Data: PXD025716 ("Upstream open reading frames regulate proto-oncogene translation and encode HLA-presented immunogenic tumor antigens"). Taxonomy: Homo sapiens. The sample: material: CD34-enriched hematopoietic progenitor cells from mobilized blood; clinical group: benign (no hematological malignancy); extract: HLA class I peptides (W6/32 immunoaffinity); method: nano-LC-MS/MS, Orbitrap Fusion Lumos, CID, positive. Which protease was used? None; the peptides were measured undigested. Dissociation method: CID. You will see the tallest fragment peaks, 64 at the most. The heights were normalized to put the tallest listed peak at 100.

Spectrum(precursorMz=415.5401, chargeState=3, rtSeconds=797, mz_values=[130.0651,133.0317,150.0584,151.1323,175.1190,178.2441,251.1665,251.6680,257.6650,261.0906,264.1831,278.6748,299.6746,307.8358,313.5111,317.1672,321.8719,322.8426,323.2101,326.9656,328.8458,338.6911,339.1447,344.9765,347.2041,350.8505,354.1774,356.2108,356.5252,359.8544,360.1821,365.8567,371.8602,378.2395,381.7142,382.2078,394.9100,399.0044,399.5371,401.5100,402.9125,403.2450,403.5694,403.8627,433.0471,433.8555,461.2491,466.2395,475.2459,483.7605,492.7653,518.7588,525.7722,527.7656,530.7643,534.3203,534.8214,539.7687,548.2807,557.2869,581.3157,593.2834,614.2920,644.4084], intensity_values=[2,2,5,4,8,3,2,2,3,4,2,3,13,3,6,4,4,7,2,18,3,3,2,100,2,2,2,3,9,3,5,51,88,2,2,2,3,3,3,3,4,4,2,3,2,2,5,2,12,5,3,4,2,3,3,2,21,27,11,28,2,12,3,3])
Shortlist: {"RRSRHSWEM": "90%"}
Molecular formula: C51H81N21O14S | Precursor error: -0.6 ppm | Share of listed intensity explained: 14% | Bond coverage: 4 of 8 | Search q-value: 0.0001 | Species: Homo sapiens | Neutral mass: 1243.598 Da | Order not fixed by the main ion series: R1-R4, S6-W7
Fragment ions: y1 150.0584 | b4++ 278.6748 | b5++ 347.2041 | b7++ 483.7605 | b8++ 548.2807 | y2-H2O 261.0906 | b5-NH3++ 338.6911 | b6-H2O++ 381.7142 | b6-NH3++ 382.2078 | b7-NH3++ 475.2459 | b8-NH3++ 539.7687